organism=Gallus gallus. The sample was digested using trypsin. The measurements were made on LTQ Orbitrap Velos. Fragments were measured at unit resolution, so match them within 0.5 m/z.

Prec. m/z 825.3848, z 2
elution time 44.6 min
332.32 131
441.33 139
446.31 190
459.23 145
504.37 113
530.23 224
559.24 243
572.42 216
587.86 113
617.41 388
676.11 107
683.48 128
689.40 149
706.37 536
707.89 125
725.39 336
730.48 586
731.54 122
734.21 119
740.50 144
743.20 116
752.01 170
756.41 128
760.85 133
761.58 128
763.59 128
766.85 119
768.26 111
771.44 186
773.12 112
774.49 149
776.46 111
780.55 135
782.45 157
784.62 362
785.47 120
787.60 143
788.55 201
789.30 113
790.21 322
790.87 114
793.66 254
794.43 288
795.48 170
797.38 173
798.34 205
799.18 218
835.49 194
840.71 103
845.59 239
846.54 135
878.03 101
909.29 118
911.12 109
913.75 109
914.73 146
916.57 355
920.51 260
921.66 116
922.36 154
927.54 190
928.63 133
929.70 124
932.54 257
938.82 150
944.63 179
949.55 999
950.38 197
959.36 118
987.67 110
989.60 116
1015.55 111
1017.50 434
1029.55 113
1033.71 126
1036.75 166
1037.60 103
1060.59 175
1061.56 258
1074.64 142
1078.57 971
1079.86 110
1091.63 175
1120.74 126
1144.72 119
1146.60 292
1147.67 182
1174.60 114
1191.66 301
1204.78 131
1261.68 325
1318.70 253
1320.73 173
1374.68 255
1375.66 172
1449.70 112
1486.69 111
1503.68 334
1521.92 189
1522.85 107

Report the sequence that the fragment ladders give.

Neutral precursor mass: 1648.755 Da, from m/z 825.3848 at charge 2+.

The y ladder begins at 19.018 (water plus a proton) and is read from the C-terminus:
y 332.32: +313.30 = a gap, left open
y 446.31: +113.99 = N
y 706.37: +260.06 = a gap consistent with E + M, or F + L/I, or L/I + M(+15.99), or P + Y
y 835.49: +129.12 = E
y 949.55: +114.06 = N
y 1078.57: +129.02 = E
y 1191.66: +113.09 = L/I
y 1320.73: +129.07 = E
y 1449.70: +128.97 = E
MH+ - last y ion: 200.06 = a gap consistent with A + E, or L/I + S, or T + V

Here is the b series, read from the N-terminus and starting from a proton (1.007):
b 459.23: +458.22 = a gap, left open
b 572.42: +113.19 = L/I
b 1091.63: +519.21 = a gap, left open
b 1318.70: +227.07 = a gap consistent with A + R, or K/Q + V, or L/I + N
b 1503.68: +184.98 = a gap consistent with A + N, or G + K/Q
MH+ - H2O - last b ion: 128.07 = K/Q

Joining the ladders at b 1091.63 and y 706.37: 147.23 = a gap consistent with F, or M(+15.99)
Joining the ladders at b 1091.63 and y 446.31: 112.83 = L/I

That gives [200.06]EELENE[147.23]LN[184.98](K/Q); these steps do not settle the rest. Each L may be isoleucine.

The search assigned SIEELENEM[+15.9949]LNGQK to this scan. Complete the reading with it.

Gap 200.06 -> SI (200.116)
Gap 147.23 -> M[+15.9949] (147.035)
Gap 184.98 -> GQ (185.080)
The whole peptide comes to 1648.761 Da, against 1648.755 measured.

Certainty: 99%
Assignments:
332.32 → y3
446.31 → y4
706.37 → y6
835.49 → y7
949.55 → y8
1078.57 → y9
1191.66 → y10
1320.73 → y11
1449.70 → y12
725.39 → y12^2
459.23 → b4
572.42 → b5
1091.63 → b9
1318.70 → b11
1503.68 → b13
689.40 → y6-NH3
1060.59 → y9-H2O
1061.56 → y9-NH3
1174.60 → y10-NH3
441.33 → b4-H2O
683.48 → b6-H2O
1486.69 → b13-NH3
950.38 → y8 M+1